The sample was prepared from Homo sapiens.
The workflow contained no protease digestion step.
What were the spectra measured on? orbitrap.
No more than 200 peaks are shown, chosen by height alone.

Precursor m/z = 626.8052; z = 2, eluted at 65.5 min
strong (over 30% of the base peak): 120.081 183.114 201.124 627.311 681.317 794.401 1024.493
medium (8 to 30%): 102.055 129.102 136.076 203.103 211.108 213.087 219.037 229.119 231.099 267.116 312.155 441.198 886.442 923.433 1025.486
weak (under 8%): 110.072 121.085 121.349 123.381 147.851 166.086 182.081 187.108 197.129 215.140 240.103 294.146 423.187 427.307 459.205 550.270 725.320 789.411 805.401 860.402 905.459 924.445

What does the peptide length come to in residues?
Its length is 10 residues.

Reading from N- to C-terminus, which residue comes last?
Phenylalanine, written F.

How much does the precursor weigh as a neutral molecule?
The neutral mass is 1251.596 Da, from (m/z − 1.00728) × 2.

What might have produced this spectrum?
1. EVTEIMRNNF - 0.99

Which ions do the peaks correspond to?
a1 at 102.055, imm(F) at 120.081, imm(F) M+1 at 121.085, y1 at 166.086, a2 at 201.124, int(TE-CO) at 203.103, b2-H2O at 211.108, int(TE-H2O) at 213.087, b2 at 229.119, int(TE) at 231.099, b3-H2O at 312.155, b4-H2O at 441.198, b4 at 459.205, y4 at 550.270, y5 at 681.317, y6 at 794.401, y7 at 923.433, y8 at 1024.493

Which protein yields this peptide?
Vesicle-associated membrane protein 5 (VAMP5, O95183), residues 15 to 24.

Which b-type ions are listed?
b2 and b4.